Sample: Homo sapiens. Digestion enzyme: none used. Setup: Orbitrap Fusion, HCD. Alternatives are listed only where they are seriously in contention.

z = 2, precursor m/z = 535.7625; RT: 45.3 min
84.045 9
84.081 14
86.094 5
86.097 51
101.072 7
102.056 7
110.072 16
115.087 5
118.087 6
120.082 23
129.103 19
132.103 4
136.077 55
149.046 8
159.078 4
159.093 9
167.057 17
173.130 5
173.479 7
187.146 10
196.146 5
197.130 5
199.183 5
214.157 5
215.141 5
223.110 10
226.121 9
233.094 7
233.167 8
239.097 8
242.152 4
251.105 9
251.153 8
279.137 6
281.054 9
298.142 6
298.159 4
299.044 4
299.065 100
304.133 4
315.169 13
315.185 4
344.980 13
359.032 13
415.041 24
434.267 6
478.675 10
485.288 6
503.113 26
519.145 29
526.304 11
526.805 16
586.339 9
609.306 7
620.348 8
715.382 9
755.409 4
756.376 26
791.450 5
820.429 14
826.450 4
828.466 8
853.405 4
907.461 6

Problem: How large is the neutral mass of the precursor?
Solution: Taking the proton mass 1.00728 off the m/z and then multiplying by 2 gives 1069.510 Da.

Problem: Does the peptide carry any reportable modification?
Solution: None to report.

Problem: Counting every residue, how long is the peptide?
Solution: It contains 9 residues.

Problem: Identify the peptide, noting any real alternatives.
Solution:
  YSAEWKSTV (prob. 0.99)

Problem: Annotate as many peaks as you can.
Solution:
118.087: y1
434.267: y4
620.348: y5
820.429: y7
907.461: y8
251.105: b2
233.094: b2-H2O
304.133: b3-H2O
223.110: a2
84.045: E-H2O immonium
84.081: K-NH3 immonium
102.056: E immonium
136.077: Y immonium
159.093: W immonium